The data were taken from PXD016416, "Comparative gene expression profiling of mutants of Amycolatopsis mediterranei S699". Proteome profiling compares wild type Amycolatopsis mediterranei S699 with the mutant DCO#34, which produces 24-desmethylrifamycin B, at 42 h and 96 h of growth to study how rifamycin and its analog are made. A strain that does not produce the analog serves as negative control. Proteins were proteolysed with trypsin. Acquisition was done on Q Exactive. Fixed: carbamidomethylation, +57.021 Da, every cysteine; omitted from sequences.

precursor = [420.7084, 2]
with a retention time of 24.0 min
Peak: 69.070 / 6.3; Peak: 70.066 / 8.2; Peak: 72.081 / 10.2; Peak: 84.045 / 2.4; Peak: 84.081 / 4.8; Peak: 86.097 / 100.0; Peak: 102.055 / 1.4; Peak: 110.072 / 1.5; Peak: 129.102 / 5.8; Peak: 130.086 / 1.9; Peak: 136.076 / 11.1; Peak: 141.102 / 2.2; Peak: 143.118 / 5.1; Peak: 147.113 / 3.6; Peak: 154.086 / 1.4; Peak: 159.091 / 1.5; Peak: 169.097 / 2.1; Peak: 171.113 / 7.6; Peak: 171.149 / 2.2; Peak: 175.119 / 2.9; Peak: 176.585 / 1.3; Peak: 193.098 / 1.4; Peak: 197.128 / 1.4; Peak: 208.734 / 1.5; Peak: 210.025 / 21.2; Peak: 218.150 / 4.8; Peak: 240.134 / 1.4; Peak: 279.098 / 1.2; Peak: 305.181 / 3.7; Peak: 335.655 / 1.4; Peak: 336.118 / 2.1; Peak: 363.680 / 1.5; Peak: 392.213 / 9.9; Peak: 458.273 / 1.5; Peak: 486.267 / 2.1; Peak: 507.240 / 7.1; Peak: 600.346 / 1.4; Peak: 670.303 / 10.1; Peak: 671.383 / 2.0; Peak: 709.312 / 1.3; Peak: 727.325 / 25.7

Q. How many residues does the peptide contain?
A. 8 amino acid residues.

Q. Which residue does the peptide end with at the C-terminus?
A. K = lysine.

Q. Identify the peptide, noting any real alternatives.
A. IGYDSSAK
ID confidence: secure
Alternatives: -

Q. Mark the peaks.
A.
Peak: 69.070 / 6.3 none; Peak: 70.066 / 8.2 none; Peak: 72.081 / 10.2 none; Peak: 84.045 / 2.4 none; Peak: 84.081 / 4.8 immonium K-NH3; Peak: 86.097 / 100.0 immonium L/I; Peak: 102.055 / 1.4 none; Peak: 110.072 / 1.5 none; Peak: 129.102 / 5.8 y1-H2O; Peak: 130.086 / 1.9 y1-NH3; Peak: 136.076 / 11.1 immonium Y; Peak: 141.102 / 2.2 none; Peak: 143.118 / 5.1 a2; Peak: 147.113 / 3.6 y1; Peak: 154.086 / 1.4 none; Peak: 159.091 / 1.5 none; Peak: 169.097 / 2.1 none; Peak: 171.113 / 7.6 b2; Peak: 171.149 / 2.2 none; Peak: 175.119 / 2.9 none; Peak: 176.585 / 1.3 none; Peak: 193.098 / 1.4 none; Peak: 197.128 / 1.4 none; Peak: 208.734 / 1.5 none; Peak: 210.025 / 21.2 none; Peak: 218.150 / 4.8 y2; Peak: 240.134 / 1.4 none; Peak: 279.098 / 1.2 internal YD; Peak: 305.181 / 3.7 y3; Peak: 335.655 / 1.4 y6 2+; Peak: 336.118 / 2.1 internal GYD; Peak: 363.680 / 1.5 none; Peak: 392.213 / 9.9 y4; Peak: 458.273 / 1.5 none; Peak: 486.267 / 2.1 none; Peak: 507.240 / 7.1 y5; Peak: 600.346 / 1.4 none; Peak: 670.303 / 10.1 y6; Peak: 671.383 / 2.0 none; Peak: 709.312 / 1.3 y7-H2O; Peak: 727.325 / 25.7 y7

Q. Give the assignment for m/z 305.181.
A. mz=305.181; ion=y3; description=the last 3 residues (SAK), charge 1+

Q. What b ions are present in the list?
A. b2.

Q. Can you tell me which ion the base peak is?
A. Identity of m/z 86.097: immonium L/I - the immonium ion of leucine or isoleucine.